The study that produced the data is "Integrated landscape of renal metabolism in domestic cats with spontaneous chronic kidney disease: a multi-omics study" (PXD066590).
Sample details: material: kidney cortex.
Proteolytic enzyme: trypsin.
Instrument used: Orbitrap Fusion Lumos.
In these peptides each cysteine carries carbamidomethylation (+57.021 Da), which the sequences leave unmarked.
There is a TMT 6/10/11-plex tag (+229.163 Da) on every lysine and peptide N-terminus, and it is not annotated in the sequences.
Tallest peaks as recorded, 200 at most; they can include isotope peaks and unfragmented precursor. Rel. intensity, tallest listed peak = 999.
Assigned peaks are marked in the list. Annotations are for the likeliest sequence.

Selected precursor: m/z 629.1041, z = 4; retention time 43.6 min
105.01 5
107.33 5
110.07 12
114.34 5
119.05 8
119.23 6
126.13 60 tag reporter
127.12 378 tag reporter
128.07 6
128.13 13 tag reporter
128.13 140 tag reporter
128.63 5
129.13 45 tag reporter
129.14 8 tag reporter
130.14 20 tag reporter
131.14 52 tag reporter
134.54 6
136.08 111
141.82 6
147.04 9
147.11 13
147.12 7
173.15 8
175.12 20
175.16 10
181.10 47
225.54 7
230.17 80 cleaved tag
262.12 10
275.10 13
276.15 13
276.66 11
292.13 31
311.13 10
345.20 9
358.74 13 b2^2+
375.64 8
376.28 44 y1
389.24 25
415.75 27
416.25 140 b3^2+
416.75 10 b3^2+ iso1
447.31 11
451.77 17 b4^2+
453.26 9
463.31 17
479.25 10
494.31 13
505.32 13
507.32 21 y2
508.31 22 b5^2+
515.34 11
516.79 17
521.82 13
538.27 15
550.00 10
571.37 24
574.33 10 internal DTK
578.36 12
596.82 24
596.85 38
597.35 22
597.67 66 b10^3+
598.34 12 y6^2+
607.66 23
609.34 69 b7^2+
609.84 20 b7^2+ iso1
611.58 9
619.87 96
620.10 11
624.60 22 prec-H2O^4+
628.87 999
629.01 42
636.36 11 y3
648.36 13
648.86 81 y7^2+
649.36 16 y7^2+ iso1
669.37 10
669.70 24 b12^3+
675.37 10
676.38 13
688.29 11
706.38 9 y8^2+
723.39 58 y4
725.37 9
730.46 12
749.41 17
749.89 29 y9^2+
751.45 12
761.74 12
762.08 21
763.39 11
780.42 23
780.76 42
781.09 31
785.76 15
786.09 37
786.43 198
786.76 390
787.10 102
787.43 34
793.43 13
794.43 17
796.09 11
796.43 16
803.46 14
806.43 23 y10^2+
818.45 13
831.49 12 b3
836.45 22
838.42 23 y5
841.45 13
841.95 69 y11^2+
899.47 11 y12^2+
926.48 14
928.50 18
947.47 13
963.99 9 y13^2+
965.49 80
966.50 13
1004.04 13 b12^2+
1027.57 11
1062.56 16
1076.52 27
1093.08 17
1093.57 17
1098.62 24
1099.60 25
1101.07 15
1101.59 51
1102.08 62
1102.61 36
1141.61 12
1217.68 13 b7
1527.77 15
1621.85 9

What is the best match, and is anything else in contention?
#1 KEDALSDTKDSEMK - secure, 99%

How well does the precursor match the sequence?
Calculation gives m/z 629.1039, hence an error of +0.3 ppm.

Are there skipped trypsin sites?
2, on the C-terminal side of K1 and K9.

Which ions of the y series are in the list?
y1, y2, y3, y4, y5, y6, y7, y8, y9, y10, y11, y12 and y13.